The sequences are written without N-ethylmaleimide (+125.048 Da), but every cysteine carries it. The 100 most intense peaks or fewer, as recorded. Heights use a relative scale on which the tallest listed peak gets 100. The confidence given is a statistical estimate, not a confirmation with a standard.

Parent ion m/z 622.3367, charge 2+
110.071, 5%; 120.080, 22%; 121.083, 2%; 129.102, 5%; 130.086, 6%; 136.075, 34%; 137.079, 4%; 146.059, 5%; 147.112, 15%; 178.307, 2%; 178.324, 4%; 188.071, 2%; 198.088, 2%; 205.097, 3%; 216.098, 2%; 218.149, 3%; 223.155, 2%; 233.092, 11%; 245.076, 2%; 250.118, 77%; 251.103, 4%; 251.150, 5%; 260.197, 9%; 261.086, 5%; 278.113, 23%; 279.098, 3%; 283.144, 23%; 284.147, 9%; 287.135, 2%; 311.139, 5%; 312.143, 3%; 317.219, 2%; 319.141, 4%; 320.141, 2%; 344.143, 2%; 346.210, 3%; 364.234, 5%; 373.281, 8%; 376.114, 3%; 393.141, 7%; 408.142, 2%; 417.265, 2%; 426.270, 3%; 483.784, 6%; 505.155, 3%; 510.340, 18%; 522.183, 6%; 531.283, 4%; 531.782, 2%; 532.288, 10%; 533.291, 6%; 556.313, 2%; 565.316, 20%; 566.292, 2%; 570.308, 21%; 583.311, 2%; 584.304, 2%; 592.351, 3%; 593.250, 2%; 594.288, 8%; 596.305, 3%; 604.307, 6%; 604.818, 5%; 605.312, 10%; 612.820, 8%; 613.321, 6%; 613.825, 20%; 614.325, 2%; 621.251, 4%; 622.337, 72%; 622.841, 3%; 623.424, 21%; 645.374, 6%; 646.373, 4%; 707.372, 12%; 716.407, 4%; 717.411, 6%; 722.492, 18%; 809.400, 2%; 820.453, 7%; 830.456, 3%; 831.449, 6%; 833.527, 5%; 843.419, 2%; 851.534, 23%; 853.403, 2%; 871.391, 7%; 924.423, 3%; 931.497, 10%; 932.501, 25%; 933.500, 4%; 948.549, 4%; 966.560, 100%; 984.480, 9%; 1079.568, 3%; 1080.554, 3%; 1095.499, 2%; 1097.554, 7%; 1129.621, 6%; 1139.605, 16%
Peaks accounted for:
imm(H): 110.071
y1-H2O: 129.102
y1-NH3: 130.086
imm(Y): 136.075
imm(Y) 13C: 137.079
y1: 147.112
internal LH-CO: 223.155
internal DE: 245.076
a2: 250.118
internal YD-CO: 251.103
internal LH: 251.150
y2: 260.197
b2-NH3: 261.086
b2: 278.113
internal YD: 279.098
internal DEV: 344.143
internal LHI: 364.234
y3: 373.281
b3-NH3: 376.114
b3: 393.141
internal YDE: 408.142
y7-H2O++: 417.265
y7++: 426.270
y8++: 483.784
b4-NH3: 505.155
y4: 510.340
b4: 522.183
y9-H2O++: 556.313
y9++: 565.316
p-NH3++: 613.825
p-NH3++ 13C: 614.325
p++: 622.337
p++ 13C: 622.841
y6: 722.492
y7-H2O: 833.527
y7: 851.534
b7: 871.391
y8-H2O: 948.549
y8: 966.560
b8: 984.480
b9: 1097.554
y9: 1129.621
Likeliest peptide: NYDEVLHIIK 0.99
Molecular formula: C57H90N14O17 | Monoisotopic mass: 1242.6608 Da | Mass error: -1.6 ppm | Share of listed intensity explained: 61% | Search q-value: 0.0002 | Observed mass: 1242.659 Da
Looks chimeric with: YFTNAIWQAK [z=2] - y2 218.149, b2 311.139, y3 346.210, y4 532.288, y5 645.374, y6 716.407, y7 830.456, y8 931.497

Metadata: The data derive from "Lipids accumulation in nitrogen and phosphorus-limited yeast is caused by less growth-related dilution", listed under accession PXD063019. Species in the dataset: Yarrowia lipolytica and Rhodotorula toruloides. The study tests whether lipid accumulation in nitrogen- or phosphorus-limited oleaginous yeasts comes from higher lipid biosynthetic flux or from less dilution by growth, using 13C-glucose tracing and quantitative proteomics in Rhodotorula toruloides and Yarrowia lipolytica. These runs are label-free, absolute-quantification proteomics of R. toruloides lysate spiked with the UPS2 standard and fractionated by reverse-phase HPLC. Conditions of this sample: strain: IFO0880; material: cells; method: label-free data-dependent acquisition, Orbitrap Fusion Lumos. Digestion enzyme: trypsin. Ions fragmented via HCD.